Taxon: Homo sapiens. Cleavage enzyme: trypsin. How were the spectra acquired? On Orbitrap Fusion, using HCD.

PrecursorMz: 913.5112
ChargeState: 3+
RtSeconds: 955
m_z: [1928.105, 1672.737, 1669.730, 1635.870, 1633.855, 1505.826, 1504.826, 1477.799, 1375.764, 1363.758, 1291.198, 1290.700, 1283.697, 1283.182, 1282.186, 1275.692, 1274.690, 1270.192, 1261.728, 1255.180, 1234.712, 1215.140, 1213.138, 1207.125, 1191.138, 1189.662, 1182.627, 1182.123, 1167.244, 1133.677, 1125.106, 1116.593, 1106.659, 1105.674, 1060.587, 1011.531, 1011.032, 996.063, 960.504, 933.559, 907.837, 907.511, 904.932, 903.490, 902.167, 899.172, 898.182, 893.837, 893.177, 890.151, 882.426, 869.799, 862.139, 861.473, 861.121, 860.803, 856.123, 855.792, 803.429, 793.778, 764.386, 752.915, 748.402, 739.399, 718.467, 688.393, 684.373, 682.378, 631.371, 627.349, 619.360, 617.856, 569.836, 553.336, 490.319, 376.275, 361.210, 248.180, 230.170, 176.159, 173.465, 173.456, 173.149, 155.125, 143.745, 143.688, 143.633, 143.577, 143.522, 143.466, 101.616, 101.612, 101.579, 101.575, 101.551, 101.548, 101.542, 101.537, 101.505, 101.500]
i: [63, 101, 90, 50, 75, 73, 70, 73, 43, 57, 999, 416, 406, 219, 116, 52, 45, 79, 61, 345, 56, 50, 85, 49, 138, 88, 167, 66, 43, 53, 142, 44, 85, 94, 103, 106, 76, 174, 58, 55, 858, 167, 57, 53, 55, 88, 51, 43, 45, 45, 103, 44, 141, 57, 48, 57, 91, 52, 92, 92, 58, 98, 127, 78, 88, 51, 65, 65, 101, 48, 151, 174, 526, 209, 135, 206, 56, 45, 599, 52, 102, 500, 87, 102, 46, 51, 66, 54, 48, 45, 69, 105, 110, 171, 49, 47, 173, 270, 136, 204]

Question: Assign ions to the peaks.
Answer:
| m/z | ion |
|---|---|
| 230.170 | intact tag |
| 361.210 | b1 |
| 376.275 | y1 |
| 490.319 | y2 |
| 553.336 | y5++ |
| 617.856 | y6++ |
| 619.360 | y3 |
| 631.371 | b7++ |
| 682.378 | y7++ |
| 688.393 | b8++ |
| 718.467 | b2 |
| 739.399 | y8++ |
| 748.402 | y4 |
| 752.915 | b9++ |
| 803.429 | y9++ |
| 903.490 | y11++ |
| 907.511 | precursor-H2O+++ |
| 907.837 | precursor-NH3+++ |
| 933.559 | b4 |
| 960.504 | y12++ |
| 996.063 | b11++ |
| 1011.032 | y13++ |
| 1011.531 | y13++ M+1 |
| 1060.587 | b12++ |
| 1105.674 | y5 |
| 1116.593 | b13-NH3++ |
| 1125.106 | b13++ |
| 1133.677 | b6 |
| 1182.123 | b14++ |
| 1182.627 | b14++ M+1 |
| 1189.662 | y14++ |
| 1234.712 | y6 |
| 1261.728 | b7 |
| 1363.758 | y7 |
| 1375.764 | b8 |
| 1477.799 | y8 |
| 1504.826 | b9 |
| 1505.826 | b9 M+1 |
| 1633.855 | b10 |

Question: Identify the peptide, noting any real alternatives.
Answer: [TMT6plex]-MK[TMT6plex]TNSLQNEEK[TMT6plex]EENK[TMT6plex] (99%)